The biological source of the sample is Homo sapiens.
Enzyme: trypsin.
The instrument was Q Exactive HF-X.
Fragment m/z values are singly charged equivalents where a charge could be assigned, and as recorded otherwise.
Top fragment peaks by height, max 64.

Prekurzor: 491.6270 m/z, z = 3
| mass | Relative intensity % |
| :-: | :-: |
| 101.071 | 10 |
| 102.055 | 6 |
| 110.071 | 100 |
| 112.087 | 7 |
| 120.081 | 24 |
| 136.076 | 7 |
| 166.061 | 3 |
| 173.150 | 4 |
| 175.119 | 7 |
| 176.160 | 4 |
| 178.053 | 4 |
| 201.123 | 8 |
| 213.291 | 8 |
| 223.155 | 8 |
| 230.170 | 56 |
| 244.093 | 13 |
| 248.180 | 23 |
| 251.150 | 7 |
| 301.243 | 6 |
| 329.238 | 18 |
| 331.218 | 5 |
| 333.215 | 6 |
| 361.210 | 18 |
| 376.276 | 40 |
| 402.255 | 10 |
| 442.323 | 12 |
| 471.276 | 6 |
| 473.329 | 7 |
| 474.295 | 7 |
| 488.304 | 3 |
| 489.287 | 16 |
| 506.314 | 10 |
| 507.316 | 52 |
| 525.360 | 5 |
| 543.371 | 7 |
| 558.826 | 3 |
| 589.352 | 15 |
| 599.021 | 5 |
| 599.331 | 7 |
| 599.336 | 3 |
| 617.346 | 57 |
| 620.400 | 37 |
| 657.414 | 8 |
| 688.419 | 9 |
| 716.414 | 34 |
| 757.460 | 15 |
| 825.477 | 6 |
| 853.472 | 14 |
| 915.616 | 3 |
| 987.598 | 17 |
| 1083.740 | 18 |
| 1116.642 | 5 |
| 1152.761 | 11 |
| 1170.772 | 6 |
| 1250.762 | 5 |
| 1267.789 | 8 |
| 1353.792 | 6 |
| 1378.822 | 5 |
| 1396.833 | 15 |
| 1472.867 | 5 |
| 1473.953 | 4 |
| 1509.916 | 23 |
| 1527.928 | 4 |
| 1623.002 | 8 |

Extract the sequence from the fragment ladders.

At charge 3+, a precursor m/z of 491.6270 gives a neutral mass of 1471.859 Da.

y series, read from the C-terminus, starting from water plus a proton (19.018):
y1 376.276: +357.258 = K(+229.16)
y2 507.316: +131.040 = M
y3 620.400: +113.084 = L/I
y4 757.460: +137.060 = H
Delta mass, final y ion to intact peptide (MH+): 715.41 = a gap that this step does not resolve

For the b series, read from the N-terminus and start from a proton (1.007):
b1 331.218: +330.211 = T with the terminal +229.16
b2 402.255: +71.037 = A
b3 489.287: +87.032 = S
b4 617.346: +128.059 = Q
b5 716.414: +99.068 = V
b6 853.472: +137.058 = H
Gap from the last b ion to MH+ - H2O: 601.38 = a gap that this step does not resolve

Peptide matched to the spectrum: (+229.16)-TASQVHLMK(+229.16), computed mass 1471.859 Da. The mass differences alone cannot distinguish L from I.

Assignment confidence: 99%
Peak labels:
376.276: y1
507.316: y2
620.400: y3
757.460: y4
331.218: b1
402.255: b2
489.287: b3
617.346: b4
716.414: b5
853.472: b6
471.276: b3-H2O
599.336: b4-H2O
589.352: a4
688.419: a5
825.477: a6
1472.867: prec
223.155: internal-HL-CO
251.150: internal-HL
101.071: immonium Q
110.071: immonium H
230.170: whole tag